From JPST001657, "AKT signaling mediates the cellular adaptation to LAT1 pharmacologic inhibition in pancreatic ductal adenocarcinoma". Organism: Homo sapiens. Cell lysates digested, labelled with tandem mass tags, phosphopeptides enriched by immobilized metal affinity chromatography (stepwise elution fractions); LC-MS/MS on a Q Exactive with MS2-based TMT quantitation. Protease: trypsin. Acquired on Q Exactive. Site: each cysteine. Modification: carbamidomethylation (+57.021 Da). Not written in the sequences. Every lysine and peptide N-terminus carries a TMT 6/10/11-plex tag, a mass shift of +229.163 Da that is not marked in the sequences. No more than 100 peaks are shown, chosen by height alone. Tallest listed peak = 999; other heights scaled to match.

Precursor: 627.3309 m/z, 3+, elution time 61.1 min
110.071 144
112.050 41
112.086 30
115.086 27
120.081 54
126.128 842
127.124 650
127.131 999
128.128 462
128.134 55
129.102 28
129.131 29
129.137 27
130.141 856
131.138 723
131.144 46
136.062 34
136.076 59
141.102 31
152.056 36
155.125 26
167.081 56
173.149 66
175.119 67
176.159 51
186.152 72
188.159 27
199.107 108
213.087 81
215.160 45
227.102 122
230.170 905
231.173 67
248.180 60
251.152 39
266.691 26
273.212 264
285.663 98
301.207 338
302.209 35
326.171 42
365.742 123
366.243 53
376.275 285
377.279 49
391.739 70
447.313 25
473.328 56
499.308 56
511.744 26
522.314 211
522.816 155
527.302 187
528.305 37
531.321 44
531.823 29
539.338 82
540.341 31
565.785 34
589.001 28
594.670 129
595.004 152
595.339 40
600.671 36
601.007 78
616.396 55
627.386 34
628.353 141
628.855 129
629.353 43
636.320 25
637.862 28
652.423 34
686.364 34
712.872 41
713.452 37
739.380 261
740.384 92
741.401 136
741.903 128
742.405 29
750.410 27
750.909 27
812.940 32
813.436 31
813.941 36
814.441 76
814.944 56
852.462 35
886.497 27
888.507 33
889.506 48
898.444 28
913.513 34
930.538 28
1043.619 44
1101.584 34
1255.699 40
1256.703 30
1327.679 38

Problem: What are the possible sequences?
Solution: APEPDLMS[+79.9663]PTRK [high]

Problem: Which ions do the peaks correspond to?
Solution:
y1 +K	376.275
y2++ +R	266.691
y4++ +PT	365.742
b1 +A	301.207
b3 +PE	527.302
b5 +PD	739.380
b6 +L	852.462
y3-NH3	616.396
y4-NH3	713.452
y6-H3PO4	930.538
y7-H3PO4	1043.619
y7-H3PO4++	522.314
y9-H3PO4	1255.699
y11-H3PO4++	741.401
a1	273.212
a3	499.308
precursor-H3PO4+++	594.670
internal-PDL	326.171
immonium R-NH3	112.086
cleaved tag	230.170
reporter ion	126.128
reporter ion	127.124
reporter ion	127.131
reporter ion	128.128
reporter ion	128.134
reporter ion	129.131
reporter ion	129.137
reporter ion	130.141
reporter ion	131.138
reporter ion	131.144
cleaved tag isotope	231.173
b1 isotope	302.209
y4++ isotope	366.243
y1 isotope	377.279
y7-H3PO4++ isotope	522.816
b3 isotope	528.305
precursor-H3PO4+++ isotope	595.004
precursor-H3PO4+++ 2nd isotope	595.339
b5 isotope	740.384
y11-H3PO4++ isotope	741.903
y11-H3PO4++ 2nd isotope	742.405
y9-H3PO4 isotope	1256.703